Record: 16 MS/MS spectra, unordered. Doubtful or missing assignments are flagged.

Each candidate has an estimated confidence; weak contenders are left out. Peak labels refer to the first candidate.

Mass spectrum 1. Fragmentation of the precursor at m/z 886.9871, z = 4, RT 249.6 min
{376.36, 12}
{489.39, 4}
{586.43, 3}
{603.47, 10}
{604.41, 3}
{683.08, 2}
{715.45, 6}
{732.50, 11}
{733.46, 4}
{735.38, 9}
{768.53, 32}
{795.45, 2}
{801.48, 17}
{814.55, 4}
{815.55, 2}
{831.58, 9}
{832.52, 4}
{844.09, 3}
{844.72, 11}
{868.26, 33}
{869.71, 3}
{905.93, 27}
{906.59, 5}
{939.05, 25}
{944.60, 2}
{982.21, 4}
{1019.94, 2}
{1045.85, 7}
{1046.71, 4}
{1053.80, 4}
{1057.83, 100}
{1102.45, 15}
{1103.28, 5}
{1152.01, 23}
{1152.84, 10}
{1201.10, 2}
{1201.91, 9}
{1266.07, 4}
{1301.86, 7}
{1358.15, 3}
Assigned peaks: y1 (376.36), y2 (489.39), y3 (603.47), y4 (732.50), y5 (831.58), y6 (944.60), y25+++ (939.05), b19++ (1045.85), b20++ (1102.45), b21++ (1152.01), b22++ (1201.10), y3-NH3 (586.43), y4-NH3 (715.45), y5-NH3 (814.55), b6-NH3 (801.48), y3 isotope (604.41), y4 isotope (733.46), y5-NH3 isotope (815.55), y5 isotope (832.52)
First choice: [TMT6plex]-TLSSLSTSTDAASVVHSTDLVVEAIVENLK[TMT6plex]
Confidence in the match: 0.90
Competing matches: none found

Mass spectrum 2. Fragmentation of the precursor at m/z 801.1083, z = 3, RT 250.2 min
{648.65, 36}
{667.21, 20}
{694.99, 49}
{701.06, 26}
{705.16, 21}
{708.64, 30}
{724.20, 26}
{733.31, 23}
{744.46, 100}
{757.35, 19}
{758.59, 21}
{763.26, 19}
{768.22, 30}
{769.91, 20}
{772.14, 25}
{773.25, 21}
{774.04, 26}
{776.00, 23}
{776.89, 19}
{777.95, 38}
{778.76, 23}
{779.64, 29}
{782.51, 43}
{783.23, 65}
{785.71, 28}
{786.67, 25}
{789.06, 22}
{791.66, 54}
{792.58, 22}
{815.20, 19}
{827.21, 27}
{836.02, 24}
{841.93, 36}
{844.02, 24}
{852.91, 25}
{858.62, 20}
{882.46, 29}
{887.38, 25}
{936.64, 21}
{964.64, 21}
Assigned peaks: y7 (791.66), b6 (744.46), b13++ (701.06), b12-H2O++ (648.65), y7 isotope (792.58)
First choice: [TMT6plex]-SVASIGGNIITASPISDLNPVF
Confidence in the match: 0.60
Competing matches: another sequence or form, probability 0.40

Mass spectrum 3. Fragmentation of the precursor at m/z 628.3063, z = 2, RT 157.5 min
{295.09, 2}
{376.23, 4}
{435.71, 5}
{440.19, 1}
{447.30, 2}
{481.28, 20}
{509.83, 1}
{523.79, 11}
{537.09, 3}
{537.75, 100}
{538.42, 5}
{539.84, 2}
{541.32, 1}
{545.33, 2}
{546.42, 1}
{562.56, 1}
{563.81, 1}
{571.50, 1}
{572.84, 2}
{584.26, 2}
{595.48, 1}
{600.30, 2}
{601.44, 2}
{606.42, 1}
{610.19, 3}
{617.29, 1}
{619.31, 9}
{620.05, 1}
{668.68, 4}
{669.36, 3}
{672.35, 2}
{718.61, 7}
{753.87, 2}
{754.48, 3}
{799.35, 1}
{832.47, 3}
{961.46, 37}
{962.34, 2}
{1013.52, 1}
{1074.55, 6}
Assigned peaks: y2 (295.09), b4 (672.35), b5 (832.47), b6 (961.46), b7 (1074.55), precursor-H2O++ (619.31), b6 isotope (962.34)
First choice: [TMT6plex]-IEEAC[Carbamidomethyl]EIY
Confidence in the match: 0.99
Competing matches: none found

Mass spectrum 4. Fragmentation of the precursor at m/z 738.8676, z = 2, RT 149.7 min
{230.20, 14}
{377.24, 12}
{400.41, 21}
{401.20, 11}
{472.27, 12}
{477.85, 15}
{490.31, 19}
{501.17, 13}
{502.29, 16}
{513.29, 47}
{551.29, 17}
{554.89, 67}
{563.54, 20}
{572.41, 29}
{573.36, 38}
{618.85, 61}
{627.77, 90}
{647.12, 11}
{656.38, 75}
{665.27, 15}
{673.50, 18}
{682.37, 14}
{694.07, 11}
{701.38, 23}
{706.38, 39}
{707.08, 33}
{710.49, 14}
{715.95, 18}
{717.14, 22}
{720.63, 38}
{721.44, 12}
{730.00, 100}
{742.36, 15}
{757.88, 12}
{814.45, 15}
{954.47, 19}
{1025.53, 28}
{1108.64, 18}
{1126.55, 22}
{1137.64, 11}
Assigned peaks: b1 (377.24), b2 (490.31), b4 (742.36), b6 (954.47), b6++ (477.85), b7 (1025.53), b7++ (513.29), b8 (1126.55), b9++ (627.77), b10++ (656.38), b2-H2O (472.27), b8-H2O (1108.64), precursor-H2O++ (730.00)
First choice: [TMT6plex]-FLHDPDATQGF
Confidence in the match: 0.99
Competing matches: none found

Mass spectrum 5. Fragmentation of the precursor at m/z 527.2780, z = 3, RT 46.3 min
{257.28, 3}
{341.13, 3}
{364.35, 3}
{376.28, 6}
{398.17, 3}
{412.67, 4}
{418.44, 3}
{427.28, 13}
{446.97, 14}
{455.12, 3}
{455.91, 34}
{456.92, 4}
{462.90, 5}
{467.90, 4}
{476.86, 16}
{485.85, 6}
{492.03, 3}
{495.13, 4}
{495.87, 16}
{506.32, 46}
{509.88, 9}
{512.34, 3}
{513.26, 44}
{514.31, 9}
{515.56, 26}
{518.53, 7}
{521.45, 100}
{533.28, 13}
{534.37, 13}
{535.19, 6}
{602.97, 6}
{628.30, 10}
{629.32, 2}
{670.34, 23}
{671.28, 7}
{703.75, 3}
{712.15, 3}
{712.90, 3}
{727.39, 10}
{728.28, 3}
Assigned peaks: y1 (376.28), y2 (513.26), y3 (628.30), y5++ (427.28), y6++ (455.91), b3 (533.28), b4 (670.34), b5 (727.39), b5++ (364.35), b6++ (412.67), b7++ (476.86), b9++ (602.97), precursor-H2O+++ (521.45), y2 isotope (514.31), y3 isotope (629.32), b4 isotope (671.28), b5 isotope (728.28)
First choice: [TMT6plex]-STDHGPQN[Deamidated]HK[TMT6plex]
Confidence in the match: 0.99
Competing matches: none found

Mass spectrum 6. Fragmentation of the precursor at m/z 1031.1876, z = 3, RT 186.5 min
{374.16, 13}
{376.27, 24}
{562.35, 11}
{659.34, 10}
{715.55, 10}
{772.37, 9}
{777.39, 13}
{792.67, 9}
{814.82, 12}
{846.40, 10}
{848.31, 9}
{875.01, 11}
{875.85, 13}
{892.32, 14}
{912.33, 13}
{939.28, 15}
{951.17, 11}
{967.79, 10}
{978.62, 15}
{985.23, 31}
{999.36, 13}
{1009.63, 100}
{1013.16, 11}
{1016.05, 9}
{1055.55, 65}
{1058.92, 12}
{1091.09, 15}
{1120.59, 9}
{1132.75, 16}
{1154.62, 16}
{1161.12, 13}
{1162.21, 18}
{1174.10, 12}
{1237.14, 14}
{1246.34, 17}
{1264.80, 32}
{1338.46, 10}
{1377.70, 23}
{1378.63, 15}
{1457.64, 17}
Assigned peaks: y1 (376.27), y3 (562.35), y8 (1055.55), y9 (1154.62), y12 (1457.64), y24++ (1338.46), b5 (777.39), b11 (1377.70), b15++ (875.01), b18-H2O++ (1009.63), y7 or b6 (892.32), b19-H2O++ or y20-H2O++ (1091.09), b10 or b23++ (1264.80), b11 isotope (1378.63)
First choice: [TMT6plex]-SVYVVDDASVLGAQDSTVYGDSAGEK[TMT6plex] at M+1
Confidence in the match: 0.90
Competing matches: none found

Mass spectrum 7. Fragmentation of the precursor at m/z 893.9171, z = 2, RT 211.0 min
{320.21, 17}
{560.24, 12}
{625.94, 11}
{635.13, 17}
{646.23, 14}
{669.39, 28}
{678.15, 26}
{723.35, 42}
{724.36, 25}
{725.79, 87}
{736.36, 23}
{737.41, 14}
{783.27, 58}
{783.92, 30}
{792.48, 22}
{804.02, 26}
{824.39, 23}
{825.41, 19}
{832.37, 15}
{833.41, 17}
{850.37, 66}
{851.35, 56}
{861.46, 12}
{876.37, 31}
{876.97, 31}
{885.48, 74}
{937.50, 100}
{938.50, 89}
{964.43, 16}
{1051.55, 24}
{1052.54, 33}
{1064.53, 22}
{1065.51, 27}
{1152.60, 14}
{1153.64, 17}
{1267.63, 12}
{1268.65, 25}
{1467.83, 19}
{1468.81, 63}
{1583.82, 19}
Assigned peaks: y2 (320.21), y6 (736.36), y7 (850.37), y9 (1064.53), b3 (560.24), b4 (723.35), b5 (824.39), b6 (937.50), b7 (1051.55), b8 (1152.60), b9 (1267.63), b11 (1467.83), y7-H2O (832.37), y7-NH3 (833.41), b4 isotope (724.36), y6 isotope (737.41)
First choice: [TMT6plex]-DTNYTLNTDSLDW
Confidence in the match: 0.99
Competing matches: none found

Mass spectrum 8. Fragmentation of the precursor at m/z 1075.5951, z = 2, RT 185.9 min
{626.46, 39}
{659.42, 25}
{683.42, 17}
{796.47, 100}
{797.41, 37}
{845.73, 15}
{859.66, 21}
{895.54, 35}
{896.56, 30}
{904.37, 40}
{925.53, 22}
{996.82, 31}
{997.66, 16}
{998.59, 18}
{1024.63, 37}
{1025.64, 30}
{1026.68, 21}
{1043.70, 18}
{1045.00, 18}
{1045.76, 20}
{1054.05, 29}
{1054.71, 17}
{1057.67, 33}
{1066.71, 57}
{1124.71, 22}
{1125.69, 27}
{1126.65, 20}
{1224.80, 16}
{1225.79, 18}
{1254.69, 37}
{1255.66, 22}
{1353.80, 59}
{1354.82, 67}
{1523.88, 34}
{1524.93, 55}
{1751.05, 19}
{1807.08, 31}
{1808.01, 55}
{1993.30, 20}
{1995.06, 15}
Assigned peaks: y7 (659.42), y8 (796.47), y9 (925.53), y10 (1024.63), y12 (1254.69), y13 (1353.80), y15 (1523.88), y18 (1807.08), y18++ (904.37), b4 (626.46), b5 (683.42), b7 (895.54), b8 (996.82), b9 (1125.69), b10 (1224.80), b15++ (859.66), y8 isotope (797.41), b8 isotope (997.66), y10 isotope (1025.64), b9 isotope (1126.65), y12 isotope (1255.66)
First choice: [TMT6plex]-IGPEGLVTEVEHGGILGSR at M+1
Confidence in the match: 0.99
Competing matches: none found

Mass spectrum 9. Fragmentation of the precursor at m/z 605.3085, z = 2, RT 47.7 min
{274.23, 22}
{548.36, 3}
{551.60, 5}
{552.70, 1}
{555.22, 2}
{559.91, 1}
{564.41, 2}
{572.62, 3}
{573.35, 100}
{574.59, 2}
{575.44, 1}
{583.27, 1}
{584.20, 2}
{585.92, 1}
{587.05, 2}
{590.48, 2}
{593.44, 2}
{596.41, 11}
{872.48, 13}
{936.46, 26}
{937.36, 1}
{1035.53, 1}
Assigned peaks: y2 (274.23), b7 (936.46), b8 (1035.53), precursor-H2O++ (596.41), b7 isotope (937.36)
First choice: [TMT6plex]-STAM[Oxidation]QGDVR
Confidence in the match: 0.30
Competing matches: another sequence or form, probability 0.70

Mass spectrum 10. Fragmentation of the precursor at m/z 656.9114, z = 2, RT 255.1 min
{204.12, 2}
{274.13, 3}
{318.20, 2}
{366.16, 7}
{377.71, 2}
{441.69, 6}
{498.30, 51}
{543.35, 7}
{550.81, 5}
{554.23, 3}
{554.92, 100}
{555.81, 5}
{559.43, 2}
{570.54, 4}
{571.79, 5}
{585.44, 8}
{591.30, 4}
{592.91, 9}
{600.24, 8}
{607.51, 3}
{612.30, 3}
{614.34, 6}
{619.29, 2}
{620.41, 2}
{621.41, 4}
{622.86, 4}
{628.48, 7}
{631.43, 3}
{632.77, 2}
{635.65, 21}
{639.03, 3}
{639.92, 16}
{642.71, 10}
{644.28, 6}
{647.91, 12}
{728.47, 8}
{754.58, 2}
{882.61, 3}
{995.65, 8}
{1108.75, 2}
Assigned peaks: y2 (318.20), y4 (559.43), b4 (570.54), b6 (754.58), b8 (995.65), b9 (1108.75), precursor-H2O++ (647.91)
First choice: [TMT6plex]-ALGVLAQLIW
Confidence in the match: 0.90
Competing matches: none found

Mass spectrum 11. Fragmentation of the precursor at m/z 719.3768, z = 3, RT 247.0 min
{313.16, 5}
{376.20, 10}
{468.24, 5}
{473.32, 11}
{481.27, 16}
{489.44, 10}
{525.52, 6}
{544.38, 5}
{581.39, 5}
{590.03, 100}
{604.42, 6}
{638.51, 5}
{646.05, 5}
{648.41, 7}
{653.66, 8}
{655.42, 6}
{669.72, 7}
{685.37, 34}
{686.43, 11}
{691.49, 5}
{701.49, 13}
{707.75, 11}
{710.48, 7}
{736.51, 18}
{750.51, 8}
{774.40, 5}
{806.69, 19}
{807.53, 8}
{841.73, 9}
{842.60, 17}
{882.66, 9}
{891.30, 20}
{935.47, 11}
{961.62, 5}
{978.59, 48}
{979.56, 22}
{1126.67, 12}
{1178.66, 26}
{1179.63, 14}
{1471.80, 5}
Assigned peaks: y3 (376.20), y6 (685.37), y9 (978.59), b4 (648.41), b6 (806.69), b7 (935.47), b9 (1178.66), b9++ (590.03), b10++ (638.51), b12 (1471.80), b12++ (736.51), b14++ (841.73), b15++ (891.30), y9-NH3 (961.62), y6 isotope (686.43), b6 isotope (807.53), y9 isotope (979.56), b9 isotope (1179.63)
First choice: [TMT6plex]-SLFASAENEPPVPLVGNW
Confidence in the match: 0.90
Competing matches: none found

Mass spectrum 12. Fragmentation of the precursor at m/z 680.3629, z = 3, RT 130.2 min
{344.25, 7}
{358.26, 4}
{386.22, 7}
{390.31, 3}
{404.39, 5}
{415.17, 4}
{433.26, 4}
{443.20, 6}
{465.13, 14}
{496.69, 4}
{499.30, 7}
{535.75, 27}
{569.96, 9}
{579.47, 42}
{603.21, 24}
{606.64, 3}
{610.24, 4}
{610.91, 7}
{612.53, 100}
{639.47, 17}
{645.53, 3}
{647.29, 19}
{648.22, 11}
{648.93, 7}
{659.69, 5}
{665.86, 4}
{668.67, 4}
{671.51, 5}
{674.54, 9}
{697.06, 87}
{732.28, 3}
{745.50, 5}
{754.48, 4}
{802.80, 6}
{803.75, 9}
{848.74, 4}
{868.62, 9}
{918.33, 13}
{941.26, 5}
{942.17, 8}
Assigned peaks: y5 (647.29), b1 (344.25), b5++ (404.39), b7++ (639.47), b8++ (697.06), b8+++ (465.13), b9++ (745.50), b10+++ (535.75), b11++ (868.62), b11+++ (579.47), b12++ (918.33), b12+++ (612.53), precursor-H2O+++ (674.54)
First choice: [TMT6plex]-NPQTHLK[TMT6plex]DPDMVW
Confidence in the match: 0.99
Competing matches: none found

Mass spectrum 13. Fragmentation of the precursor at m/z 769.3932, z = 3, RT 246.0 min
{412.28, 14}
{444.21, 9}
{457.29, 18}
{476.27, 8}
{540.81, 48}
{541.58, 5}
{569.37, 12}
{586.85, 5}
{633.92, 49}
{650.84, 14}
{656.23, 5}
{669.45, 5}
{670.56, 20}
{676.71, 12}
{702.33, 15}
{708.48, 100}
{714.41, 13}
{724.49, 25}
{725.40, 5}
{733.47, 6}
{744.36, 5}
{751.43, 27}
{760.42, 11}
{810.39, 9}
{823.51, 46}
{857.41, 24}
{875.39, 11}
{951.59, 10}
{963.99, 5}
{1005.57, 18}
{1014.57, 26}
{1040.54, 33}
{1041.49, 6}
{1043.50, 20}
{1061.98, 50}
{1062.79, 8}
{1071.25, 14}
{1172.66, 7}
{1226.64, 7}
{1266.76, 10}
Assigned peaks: y9 (1040.54), y11 (1226.64), b2 (457.29), b5 (724.49), b6 (823.51), b6++ (412.28), b7 (951.59), b7++ (476.27), b8++ (540.81), b9++ (569.37), b10 (1266.76), b10++ (633.92), b16++ (963.99), b17++ (1014.57), b18++ (1071.25), y12-H2O++ (669.45), y13-H2O++ (733.47), b17-H2O++ (1005.57), b18-H2O++ (1061.98), b5 isotope (725.40), y9 isotope (1041.49)
First choice: [TMT6plex]-NLPGLVQEGEPFSEEATLF
Confidence in the match: 0.90
Competing matches: none found

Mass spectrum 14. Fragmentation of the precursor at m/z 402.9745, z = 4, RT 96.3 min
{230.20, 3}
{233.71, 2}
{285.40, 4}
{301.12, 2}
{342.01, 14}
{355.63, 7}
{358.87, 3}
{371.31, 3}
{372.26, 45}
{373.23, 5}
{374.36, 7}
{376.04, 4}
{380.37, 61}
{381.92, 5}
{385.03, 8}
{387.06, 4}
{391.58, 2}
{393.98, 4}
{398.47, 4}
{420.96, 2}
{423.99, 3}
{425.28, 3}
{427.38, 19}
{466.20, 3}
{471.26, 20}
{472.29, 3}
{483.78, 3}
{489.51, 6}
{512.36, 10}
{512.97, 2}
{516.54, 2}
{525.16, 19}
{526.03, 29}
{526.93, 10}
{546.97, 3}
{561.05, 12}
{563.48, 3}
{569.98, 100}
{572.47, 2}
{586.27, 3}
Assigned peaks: y3 (466.20), y6++ (427.38), y8++ (512.36), y8+++ (342.01), y9++ (569.98), y9+++ (380.37), b1 (301.12), b2 (372.26), b3 (471.26), b2 isotope (373.23), b3 isotope (472.29)
First choice: [TMT6plex]-AAVN[Deamidated]GIHLHYQR
Confidence in the match: 0.95
Competing matches: none found

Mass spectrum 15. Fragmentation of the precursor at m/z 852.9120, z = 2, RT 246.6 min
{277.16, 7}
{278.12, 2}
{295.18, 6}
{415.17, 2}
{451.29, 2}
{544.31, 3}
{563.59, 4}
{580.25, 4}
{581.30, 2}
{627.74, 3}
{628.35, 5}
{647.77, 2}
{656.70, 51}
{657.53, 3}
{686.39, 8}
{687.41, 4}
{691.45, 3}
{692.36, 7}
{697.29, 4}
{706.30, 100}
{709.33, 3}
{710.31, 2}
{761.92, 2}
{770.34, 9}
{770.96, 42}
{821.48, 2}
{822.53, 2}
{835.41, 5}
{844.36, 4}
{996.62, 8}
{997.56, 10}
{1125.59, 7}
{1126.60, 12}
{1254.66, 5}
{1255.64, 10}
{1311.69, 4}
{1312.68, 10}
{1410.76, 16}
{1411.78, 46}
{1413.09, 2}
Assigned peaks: y2 (295.18), y4 (451.29), y5 (580.25), y6 (709.33), b4 (686.39), b6 (996.62), b7 (1125.59), b8 (1254.66), b9 (1311.69), b10 (1410.76), y2-H2O (277.16), y6-H2O (691.45), a5 (821.48), y5 isotope (581.30), b4 isotope (687.41)
First choice: [TMT6plex]-VDLEYFEEGVEF
Confidence in the match: 0.90
Competing matches: none found

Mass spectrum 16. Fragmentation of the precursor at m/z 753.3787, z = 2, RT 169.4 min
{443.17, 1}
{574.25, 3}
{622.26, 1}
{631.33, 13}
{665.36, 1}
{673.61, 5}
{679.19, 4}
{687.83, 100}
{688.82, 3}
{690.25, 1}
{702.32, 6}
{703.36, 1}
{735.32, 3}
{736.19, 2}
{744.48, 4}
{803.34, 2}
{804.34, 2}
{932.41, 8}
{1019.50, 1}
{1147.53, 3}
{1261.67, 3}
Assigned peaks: y5 (574.25), y7 (804.34), b4 (702.32), b5 (803.34), b6 (932.41), b7 (1019.50), b8 (1147.53), b9 (1261.67), b9++ (631.33), precursor-H2O++ (744.48)
First choice: [TMT6plex]-DEDITESQNIL
Confidence in the match: 0.90
Competing matches: none found

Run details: In terms of species, the sample is from Rattus norvegicus. Experimental condition: strain: Han Wistar (RjHan:WI); time: 12 weeks on diet; diet: CDAA and CSAA animals mixed in one TMT plex. Peptides were generated by digestion with trypsin. Instrument = Orbitrap Fusion Lumos; fragmentation = CID. Fragment tolerance: 0.5 m/z.